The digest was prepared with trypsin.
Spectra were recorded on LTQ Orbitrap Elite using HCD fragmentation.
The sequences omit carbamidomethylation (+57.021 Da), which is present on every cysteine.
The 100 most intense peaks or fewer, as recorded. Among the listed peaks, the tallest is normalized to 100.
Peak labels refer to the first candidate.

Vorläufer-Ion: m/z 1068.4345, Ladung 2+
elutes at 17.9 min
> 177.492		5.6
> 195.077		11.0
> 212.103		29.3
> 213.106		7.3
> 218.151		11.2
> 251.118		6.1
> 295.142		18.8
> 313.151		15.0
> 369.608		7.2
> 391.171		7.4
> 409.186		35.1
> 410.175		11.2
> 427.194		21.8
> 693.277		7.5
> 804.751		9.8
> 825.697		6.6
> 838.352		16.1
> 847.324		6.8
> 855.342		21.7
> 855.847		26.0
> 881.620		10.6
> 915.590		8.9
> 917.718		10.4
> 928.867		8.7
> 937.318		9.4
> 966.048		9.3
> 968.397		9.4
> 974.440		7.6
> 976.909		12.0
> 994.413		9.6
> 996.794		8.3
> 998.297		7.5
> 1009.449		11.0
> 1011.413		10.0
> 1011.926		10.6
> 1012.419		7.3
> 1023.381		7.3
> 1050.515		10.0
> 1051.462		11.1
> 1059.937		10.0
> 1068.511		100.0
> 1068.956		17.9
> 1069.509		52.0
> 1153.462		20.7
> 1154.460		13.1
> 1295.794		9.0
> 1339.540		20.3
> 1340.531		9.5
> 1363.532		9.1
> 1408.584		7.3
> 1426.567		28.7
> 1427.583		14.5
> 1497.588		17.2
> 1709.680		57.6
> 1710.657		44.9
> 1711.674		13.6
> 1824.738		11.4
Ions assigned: 195.08 [b(2)-NH3] | 212.10 [b(2)] | 213.11 [b(2)+i] | 218.15 [y(2)] | 295.14 [b(3)-H2O] | 313.15 [b(3)] | 409.19 [b(4)-H2O] | 427.19 [b(4)] | 693.28 [b(7)-NH3] | 838.35 [y(8)] | 855.34 [y(17)^2] | 855.85 [y(17)^2+i] | 1011.41 [y(20)^2] | 1153.46 [y(11)] | 1154.46 [y(11)+i] | 1339.54 [y(13)] | 1426.57 [y(14)] | 1497.59 [y(15)] | 1709.68 [y(17)]
Assignment: NPTNPDASGEGEEGGDFDEAK
Estimated probability: 99%
Calculated mass: 2134.8563 Da | Error: -0.9 ppm | Backbone bonds with an ion: 10 of 20 | Neutral mass: 2134.854 Da | Order not fixed by the main ion series: P5-D6, G9-E10, G11-E13, G14-E19, A20-K21